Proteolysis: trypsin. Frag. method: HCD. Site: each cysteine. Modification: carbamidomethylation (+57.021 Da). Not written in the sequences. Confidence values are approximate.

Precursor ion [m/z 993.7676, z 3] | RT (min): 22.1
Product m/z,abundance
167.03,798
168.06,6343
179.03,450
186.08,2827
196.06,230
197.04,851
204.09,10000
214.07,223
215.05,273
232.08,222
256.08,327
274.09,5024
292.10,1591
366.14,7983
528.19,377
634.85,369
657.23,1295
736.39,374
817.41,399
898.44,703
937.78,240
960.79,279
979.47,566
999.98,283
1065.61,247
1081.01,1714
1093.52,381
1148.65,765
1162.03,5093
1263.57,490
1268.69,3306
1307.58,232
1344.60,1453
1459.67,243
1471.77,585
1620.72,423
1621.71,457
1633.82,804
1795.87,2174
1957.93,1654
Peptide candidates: no confident match
Precursor neutral mass: 2978.281 Da